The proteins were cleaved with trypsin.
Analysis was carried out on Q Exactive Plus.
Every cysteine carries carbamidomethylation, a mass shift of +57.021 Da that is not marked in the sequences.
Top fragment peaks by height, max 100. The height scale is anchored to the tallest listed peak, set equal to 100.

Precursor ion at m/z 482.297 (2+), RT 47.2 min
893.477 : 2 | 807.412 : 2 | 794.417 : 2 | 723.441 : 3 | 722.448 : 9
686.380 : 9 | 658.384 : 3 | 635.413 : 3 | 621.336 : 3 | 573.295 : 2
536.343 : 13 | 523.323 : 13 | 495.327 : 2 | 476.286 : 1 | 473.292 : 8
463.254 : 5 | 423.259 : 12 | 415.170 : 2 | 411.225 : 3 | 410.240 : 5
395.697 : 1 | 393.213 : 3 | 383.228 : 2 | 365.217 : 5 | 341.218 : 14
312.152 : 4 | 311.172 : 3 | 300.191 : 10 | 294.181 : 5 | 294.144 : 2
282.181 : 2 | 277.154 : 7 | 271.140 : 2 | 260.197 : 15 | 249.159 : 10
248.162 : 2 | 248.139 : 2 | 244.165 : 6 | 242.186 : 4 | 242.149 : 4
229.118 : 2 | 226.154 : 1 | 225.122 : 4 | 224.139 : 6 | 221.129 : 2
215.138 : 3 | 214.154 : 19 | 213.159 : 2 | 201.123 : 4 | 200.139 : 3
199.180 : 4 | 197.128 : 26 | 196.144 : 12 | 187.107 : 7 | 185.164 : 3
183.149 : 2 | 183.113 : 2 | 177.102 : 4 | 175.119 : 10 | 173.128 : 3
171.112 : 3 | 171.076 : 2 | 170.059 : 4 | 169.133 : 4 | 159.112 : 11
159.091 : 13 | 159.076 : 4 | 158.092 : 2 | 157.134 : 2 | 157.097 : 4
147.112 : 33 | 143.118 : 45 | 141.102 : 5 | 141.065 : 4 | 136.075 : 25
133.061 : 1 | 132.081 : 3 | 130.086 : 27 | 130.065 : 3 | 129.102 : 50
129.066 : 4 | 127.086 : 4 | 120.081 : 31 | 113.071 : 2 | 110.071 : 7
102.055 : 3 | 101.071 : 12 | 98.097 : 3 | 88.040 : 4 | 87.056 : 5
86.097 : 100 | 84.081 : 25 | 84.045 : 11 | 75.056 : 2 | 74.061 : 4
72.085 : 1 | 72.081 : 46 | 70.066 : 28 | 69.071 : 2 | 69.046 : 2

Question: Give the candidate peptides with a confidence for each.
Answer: QLSVLYLK (prob. 0.99)

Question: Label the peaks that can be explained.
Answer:
147.112 → y1
260.197 → y2
423.259 → y3
536.343 → y4
635.413 → y5
722.448 → y6
242.149 → b2
129.102 → y1-H2O
130.086 → y1-NH3
242.186 → y2-H2O
224.139 → b2-H2O
225.122 → b2-NH3
311.172 → b3-H2O
312.152 → b3-NH3
410.240 → b4-H2O
411.225 → b4-NH3
523.323 → b5-H2O
686.380 → b6-H2O
101.071 → a1
214.154 → a2
473.292 → prec-H2O^2+
159.112 → int. SV-CO
173.128 → int. LS-CO
183.113 → int. LS-H2O
185.164 → int. VL-CO
187.107 → int. SV
201.123 → int. LS
213.159 → int. VL
249.159 → int. LY-CO
277.154 → int. LY
282.181 → int. LSV-H2O
300.191 → int. LSV
463.254 → int. SVLY
72.081 → immonium V
84.045 → immonium Q-NH3
84.081 → immonium K-NH3
86.097 → immonium L/I
136.075 → immonium Y

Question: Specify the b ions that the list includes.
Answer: b2.

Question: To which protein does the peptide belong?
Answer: Signal recognition particle subunit SRP68 (PHATRDRAFT_48430, B7G738), residues 274 to 281.